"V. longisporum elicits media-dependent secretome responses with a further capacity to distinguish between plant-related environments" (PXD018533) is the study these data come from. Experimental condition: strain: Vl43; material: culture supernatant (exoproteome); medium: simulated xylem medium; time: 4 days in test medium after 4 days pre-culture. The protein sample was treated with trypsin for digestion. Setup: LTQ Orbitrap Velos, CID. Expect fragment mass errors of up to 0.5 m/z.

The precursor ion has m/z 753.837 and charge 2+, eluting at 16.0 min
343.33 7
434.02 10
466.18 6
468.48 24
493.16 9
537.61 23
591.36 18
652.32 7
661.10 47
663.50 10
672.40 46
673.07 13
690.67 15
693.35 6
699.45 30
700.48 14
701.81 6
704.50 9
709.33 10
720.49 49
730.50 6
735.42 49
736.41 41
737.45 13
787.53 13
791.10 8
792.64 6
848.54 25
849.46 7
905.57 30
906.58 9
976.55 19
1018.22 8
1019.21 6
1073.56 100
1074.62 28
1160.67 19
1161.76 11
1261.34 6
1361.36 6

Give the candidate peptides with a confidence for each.
VSC(+57.02)SPAGGAGC(+71.04)ENVK [very likely, 85%]; or anything else [long shot, 15%]

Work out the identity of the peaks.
{"343.33": "y3-17", "537.61": "y11^2+", "661.10": "y13^2+", "663.50": "y5", "704.50": "y14^2+", "720.49": "y6", "787.53": "b9", "848.54": "y8", "849.46": "y8 isotope", "905.57": "y9", "906.58": "y9 isotope", "976.55": "y10", "1073.56": "y11", "1074.62": "y11 isotope", "1160.67": "y12", "1161.76": "y12 isotope"}

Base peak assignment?
m/z 1073.56, ion y11, the last 11 residues (PAGGAGCENVK), charge 1+.

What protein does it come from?
galacturonan 1,4-alpha-galacturonidase (BN1708_010412, A0A0G4KR96), residues 388 to 402.

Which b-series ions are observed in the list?
b9.

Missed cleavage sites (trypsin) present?
Count: 0.